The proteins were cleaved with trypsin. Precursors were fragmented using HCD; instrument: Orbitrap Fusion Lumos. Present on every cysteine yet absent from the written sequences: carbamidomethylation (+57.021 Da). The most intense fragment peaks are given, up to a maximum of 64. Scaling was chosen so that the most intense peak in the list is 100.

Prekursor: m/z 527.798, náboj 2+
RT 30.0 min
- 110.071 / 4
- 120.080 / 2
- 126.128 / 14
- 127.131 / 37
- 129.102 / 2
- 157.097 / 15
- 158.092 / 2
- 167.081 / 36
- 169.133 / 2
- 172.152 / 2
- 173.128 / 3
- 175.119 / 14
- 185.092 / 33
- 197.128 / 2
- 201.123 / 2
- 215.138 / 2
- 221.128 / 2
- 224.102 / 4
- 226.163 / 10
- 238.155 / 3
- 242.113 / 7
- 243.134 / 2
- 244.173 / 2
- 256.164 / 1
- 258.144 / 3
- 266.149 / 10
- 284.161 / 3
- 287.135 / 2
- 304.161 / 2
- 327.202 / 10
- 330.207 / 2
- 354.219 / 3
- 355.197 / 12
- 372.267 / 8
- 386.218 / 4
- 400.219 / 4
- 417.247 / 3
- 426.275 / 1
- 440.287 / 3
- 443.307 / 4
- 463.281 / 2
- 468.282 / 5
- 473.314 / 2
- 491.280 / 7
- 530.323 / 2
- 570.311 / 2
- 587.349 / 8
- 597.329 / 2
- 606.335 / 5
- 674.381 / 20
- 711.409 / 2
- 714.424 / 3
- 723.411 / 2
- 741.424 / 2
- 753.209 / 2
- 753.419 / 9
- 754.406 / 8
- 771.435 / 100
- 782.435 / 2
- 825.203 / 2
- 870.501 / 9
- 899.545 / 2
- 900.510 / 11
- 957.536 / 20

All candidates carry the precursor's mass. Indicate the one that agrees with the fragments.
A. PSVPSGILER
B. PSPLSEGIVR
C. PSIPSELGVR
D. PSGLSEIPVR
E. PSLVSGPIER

PSVPSGILER, listed as A.

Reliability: almost certain, 99%
Labelled peaks: 157.097 is a2, 158.092 is y1-NH3, 167.081 is b2-H2O, 169.133 is int. VP-CO, 175.119 is y1, 185.092 is b2, 197.128 is int. VP, 215.138 is int. LE-CO, 224.102 is int. PSG-H2O, 242.113 is int. PSG, 243.134 is int. LE, 256.164 is a3, 258.144 is int. SGI, 266.149 is b3-H2O, 284.161 is b3, 287.135 is y2-NH3, 304.161 is y2, 355.197 is int. PSGI, 386.218 is y7(2+), 400.219 is y3-NH3, 417.247 is y3, 468.282 is int. PSGIL, 530.323 is y4, 587.349 is y5, 674.381 is y6, 753.419 is y7-H2O, 754.406 is y7-NH3, 771.435 is y7, 870.501 is y8, 957.536 is y9